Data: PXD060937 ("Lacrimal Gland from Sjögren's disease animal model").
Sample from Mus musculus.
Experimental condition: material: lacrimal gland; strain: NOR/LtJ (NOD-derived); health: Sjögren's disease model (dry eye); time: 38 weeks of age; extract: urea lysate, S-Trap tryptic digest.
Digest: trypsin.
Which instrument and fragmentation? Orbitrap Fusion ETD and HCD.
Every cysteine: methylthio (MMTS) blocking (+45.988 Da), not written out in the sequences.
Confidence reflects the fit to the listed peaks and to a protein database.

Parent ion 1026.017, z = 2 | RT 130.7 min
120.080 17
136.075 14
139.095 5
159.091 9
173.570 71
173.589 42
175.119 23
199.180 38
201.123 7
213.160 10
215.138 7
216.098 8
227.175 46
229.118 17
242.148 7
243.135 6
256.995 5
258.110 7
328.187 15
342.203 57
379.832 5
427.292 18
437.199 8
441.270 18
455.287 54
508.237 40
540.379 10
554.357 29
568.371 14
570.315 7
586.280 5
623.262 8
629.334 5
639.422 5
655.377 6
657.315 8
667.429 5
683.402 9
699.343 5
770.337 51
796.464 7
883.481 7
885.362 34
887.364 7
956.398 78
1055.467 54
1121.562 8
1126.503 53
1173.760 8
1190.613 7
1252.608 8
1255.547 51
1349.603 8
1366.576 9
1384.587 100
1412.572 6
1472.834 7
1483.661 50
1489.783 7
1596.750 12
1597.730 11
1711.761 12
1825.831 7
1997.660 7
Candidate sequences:
1) ILLDLVEEAVADFDACIR: very high, 99%
Modifications: only the fixed ones | Elemental formula: C90H147N21O29S2 | Intensity explained: 71% | Bond coverage: 15 of 17
Peaks accounted for: y12 at 1384.587, y8 at 956.398, int. LLD at 342.203, b4 at 455.287, y9 at 1055.467, y10 at 1126.503, y6 at 770.337, y11 at 1255.547, y13 at 1483.661, b2 at 227.175, y4 at 508.237, a2 at 199.180, y7 at 885.362, y1 at 175.119, a4 at 427.292, int. LDLV at 441.270, Imm-F at 120.080, int. LD at 229.118, int. DLV at 328.187, b5 at 568.371, y14 at 1596.750, y15 at 1711.761, a5 at 540.379, int. LV at 213.160, y12-18 at 1366.576, y3 at 437.199, y5 at 623.262, int. LD-28 at 201.123, int. AVA at 242.148